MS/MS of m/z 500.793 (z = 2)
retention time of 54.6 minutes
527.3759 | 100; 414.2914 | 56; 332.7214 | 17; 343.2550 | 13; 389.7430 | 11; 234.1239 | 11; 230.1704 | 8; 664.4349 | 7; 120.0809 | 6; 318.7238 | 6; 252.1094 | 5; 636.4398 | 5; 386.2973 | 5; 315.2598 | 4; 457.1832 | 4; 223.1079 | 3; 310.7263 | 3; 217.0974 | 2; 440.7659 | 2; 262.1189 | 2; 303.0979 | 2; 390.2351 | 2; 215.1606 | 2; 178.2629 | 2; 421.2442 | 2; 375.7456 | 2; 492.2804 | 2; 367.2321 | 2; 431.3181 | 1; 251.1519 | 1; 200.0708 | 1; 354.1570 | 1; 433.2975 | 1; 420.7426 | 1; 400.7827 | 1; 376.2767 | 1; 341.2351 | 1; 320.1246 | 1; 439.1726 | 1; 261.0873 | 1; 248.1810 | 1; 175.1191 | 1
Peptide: [TMT6plex]-LALHNFG
Match probability: 95%
Elemental formula: C44[13C]4H74N11[15N]O11 | Calculated mass: 999.5705 Da | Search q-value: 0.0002 | Stretches of unproven order: F6-G7
Peaks accounted for:
223.1079: y2
343.2550: b1
414.2914: b2
527.3759: b3
664.4349: b4
332.7214: b4²⁺
389.7430: b5²⁺
320.1246: y3-NH3
457.1832: y4-NH3
315.2598: a1
386.2973: a2
636.4398: a4
492.2804: precursor-NH3²⁺
234.1239: internal NF-CO
251.1519: internal LH
252.1094: internal HN
262.1189: internal NF
120.0809: imm. F
230.1704: intact tag

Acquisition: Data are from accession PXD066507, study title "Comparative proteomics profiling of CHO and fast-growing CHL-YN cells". The biological source of the sample is Cricetulus griseus. Sample details: tmt channels: CHO-K1-IgG cells, CHL-YN-IgG cells, lung tissue (triplicates); fraction: 12. Digested with trypsin. For these measurements the instrument was Orbitrap Fusion Lumos and fragmentation was done by HCD.